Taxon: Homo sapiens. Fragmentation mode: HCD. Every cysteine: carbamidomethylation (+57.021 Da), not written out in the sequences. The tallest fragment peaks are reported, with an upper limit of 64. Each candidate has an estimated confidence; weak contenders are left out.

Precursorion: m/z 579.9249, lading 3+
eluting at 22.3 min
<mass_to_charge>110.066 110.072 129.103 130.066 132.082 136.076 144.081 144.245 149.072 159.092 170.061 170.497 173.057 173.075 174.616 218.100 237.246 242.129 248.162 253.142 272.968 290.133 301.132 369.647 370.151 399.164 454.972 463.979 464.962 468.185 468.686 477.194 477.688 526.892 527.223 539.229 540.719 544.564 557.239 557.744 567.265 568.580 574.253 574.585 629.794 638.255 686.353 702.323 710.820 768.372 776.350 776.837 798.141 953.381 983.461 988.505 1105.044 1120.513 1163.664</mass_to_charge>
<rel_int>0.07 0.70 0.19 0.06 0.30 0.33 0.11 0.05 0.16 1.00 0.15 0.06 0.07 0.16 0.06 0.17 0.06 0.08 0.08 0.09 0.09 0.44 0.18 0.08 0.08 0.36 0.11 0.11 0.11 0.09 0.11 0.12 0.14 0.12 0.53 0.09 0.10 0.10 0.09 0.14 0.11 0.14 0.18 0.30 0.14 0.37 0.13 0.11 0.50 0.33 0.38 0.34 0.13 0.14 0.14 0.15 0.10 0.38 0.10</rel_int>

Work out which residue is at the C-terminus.
A, that is, alanine.

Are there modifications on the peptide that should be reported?
No, none.

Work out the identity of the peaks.
399.16 y4, 527.22 y6, 768.37 y8, 983.46 y10, 1120.51 y11, 710.82 y13^2, 776.35 y14^2, 638.26 y7-NH3, 953.38 b7-NH3, 477.19 b7-NH3^2, 290.13 a2, 574.25 prec-NH3^3, 173.06 internal-GD, 301.13 internal-YH, 110.07 imm H, 136.08 imm Y, 159.09 imm W, 574.59 prec-NH3^3 13C

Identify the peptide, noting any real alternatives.
WMYHHSQLQGAHGDA
Chance of being right: 0.99